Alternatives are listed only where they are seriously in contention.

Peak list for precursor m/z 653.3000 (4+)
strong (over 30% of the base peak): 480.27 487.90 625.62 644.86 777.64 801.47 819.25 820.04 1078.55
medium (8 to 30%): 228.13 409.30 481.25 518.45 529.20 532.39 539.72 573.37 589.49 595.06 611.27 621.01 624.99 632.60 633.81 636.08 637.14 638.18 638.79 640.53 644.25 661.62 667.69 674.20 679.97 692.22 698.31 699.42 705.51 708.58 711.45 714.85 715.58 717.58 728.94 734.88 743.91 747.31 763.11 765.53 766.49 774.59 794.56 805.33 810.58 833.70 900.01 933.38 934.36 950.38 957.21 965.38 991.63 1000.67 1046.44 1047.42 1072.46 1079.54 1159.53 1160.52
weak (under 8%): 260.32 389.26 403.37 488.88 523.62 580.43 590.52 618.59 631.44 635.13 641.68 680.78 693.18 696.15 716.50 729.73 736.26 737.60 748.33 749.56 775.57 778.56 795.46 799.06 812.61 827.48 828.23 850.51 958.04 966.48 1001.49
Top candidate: TDKLDFDDLNSEKNYNSMAAYR
Reliability: confident
Calculated mass: 2609.1704 Da; Precursor error: +0.2 ppm; Matched intensity: 22%; Bond coverage: 9 of 21; Source protein: Retinol dehydrogenase 13 (A0A8W8I872); Taxon: Magallana gigas; Measured neutral mass: 2609.171 Da; Residues the ladder does not order: T1-D5, F6-D8, S11-Y15, A20-R22
Peaks accounted for: 409.30 -> y3 +AYR; 480.27 -> y4 +A; 611.27 -> y5 +M; 698.31 -> y6 +S; 717.58 -> y12^2+; 774.59 -> y13^2+ +N; 573.37 -> b5; 950.38 -> b8 +FDD; 532.39 -> b9^2+ +L; 589.49 -> b10^2+ +N; 900.01 -> b15^2+; 957.21 -> b16^2+ +N; 1000.67 -> b17^2+ +S; 1072.46 -> y9-NH3; 933.38 -> b8-NH3; 1046.44 -> b9-NH3; 1159.53 -> b10-H2O; 991.63 -> b17-H2O^2+; 481.25 -> y4 isotope; 934.36 -> b8-NH3 isotope; 1047.42 -> b9-NH3 isotope; 1160.52 -> b10-H2O isotope

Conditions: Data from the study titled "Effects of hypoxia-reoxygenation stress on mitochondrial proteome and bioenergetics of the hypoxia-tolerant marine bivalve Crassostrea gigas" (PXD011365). Biological source: Magallana gigas. The sample: material: gill mitochondria; extract: phosphoprotein-enriched mitochondrial proteins. For digestion, trypsin was used. Which fragmentation method? CID. MS2 resolution: low (0.5 m/z tolerance).